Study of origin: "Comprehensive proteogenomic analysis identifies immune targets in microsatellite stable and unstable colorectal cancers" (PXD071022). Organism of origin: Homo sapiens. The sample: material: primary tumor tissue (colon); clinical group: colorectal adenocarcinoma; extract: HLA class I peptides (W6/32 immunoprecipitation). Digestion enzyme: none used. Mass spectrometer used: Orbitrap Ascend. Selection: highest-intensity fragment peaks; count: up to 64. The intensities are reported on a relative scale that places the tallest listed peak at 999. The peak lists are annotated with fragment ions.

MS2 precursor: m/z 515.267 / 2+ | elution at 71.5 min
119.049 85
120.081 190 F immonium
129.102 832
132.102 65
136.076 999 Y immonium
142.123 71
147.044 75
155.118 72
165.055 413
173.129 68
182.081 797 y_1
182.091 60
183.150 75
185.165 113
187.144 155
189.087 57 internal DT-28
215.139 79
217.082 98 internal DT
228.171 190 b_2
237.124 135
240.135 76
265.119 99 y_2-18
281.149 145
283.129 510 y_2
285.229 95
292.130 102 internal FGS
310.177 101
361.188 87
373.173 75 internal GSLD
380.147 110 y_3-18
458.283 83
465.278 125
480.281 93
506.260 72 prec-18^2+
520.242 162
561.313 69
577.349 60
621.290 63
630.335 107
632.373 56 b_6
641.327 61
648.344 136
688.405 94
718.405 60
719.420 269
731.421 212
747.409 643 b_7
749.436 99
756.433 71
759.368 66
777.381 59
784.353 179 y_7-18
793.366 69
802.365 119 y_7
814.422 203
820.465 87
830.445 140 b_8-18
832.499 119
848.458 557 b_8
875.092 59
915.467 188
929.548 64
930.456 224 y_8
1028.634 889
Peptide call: VKFGSLDTY (98%)
Intensity explained: 45%
Cleavages seen: 5 of 8
Order not fixed by the main ion series: F3-L6